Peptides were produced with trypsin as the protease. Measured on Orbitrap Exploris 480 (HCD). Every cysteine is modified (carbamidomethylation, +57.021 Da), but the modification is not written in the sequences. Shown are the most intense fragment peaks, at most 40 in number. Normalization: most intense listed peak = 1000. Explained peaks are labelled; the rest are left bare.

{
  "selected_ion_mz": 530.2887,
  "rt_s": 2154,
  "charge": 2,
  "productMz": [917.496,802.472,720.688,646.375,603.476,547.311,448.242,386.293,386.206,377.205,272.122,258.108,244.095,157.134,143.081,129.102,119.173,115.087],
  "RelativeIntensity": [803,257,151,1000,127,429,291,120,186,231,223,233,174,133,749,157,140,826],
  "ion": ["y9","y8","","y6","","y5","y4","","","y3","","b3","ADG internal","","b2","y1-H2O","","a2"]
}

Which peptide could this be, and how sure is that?
AADGVVVATEK
Conf.: 0.99

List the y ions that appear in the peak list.
y3, y4, y5, y6, y8 and y9.

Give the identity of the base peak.
The ion y6 gives the peak at m/z 646.375; it corresponds to the last 6 residues (VVATEK), charge 1+.

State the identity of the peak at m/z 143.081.
m/z: 143.081 | Ion: b2 | Description: the first 2 residues (AA), charge 1+

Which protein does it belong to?
Proteasome subunit alpha type (BV898_16775, A0A9X6NFZ9, Hypsibius exemplaris), residues 41 to 51.